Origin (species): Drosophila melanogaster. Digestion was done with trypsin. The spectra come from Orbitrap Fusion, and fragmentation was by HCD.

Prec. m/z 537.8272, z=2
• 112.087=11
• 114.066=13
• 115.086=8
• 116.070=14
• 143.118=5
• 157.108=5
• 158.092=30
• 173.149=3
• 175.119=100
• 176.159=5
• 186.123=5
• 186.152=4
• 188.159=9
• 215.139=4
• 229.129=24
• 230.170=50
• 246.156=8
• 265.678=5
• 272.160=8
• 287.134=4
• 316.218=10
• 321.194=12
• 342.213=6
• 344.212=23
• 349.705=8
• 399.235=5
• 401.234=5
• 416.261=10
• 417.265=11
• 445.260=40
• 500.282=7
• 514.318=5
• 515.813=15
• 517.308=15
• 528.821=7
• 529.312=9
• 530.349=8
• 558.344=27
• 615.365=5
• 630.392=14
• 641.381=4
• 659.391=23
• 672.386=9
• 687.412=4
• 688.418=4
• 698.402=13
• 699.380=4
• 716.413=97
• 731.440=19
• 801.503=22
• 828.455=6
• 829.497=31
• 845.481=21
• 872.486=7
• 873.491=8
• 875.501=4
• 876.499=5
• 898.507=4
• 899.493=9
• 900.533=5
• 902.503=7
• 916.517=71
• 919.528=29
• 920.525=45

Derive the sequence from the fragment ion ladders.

In neutral form, the 2+ precursor at m/z 537.8272 has a mass of 1073.640 Da.

The y series is read from the C-terminus and starts from water plus a proton (19.018):
y1 175.119: +156.101 = R
y2 246.156: +71.037 = A
y4 416.261: +170.105 = tentatively A + V, or G + L/I, order unknown
y5 517.308: +101.047 = T
y6 630.392: +113.084 = L/I
y7 731.440: +101.048 = T
Mass difference, last y ion to MH+: 343.21 = N with the terminal +229.16

b-ion series, N-terminus onward, starting at 1.007 (a proton):
b1 344.212: +343.205 = N with the terminal +229.16
b2 445.260: +101.048 = T
b3 558.344: +113.084 = L/I
b4 659.391: +101.047 = T
b5 716.413: +57.022 = G
b6 829.497: +113.084 = L/I
b7 900.533: +71.036 = A
What is left from the last b ion to MH+ less water: 156.10 = R

For the matched peptide, (+229.16)-NTLTGLAR, the calculated mass is 1073.640 Da. The mass differences alone cannot distinguish L from I.

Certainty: 0.99
Identified fragments: immonium R-NH3 = 112.09; y1-H2O = 157.11; y1-NH3 = 158.09; y1 = 175.12; TL internal = 215.14; y2-NH3 = 229.13; whole tag = 230.17; y2 = 246.16; LTG internal = 272.16; a1 = 316.22; y3-NH3 = 342.21; b1 = 344.21; y4-NH3 = 399.24; y4 = 416.26; a2 = 417.27; b2 = 445.26; y5-NH3 = 500.28; y5 = 517.31; parent-H2O++ = 528.82; parent-NH3++ = 529.31; a3 = 530.35; b3 = 558.34; y6 = 630.39; b4-H2O = 641.38; b4 = 659.39; a5 = 688.42; b5-H2O = 698.40; b5-NH3 = 699.38; b5 = 716.41; y7 = 731.44; a6 = 801.50; b6 = 829.50; b7 = 900.53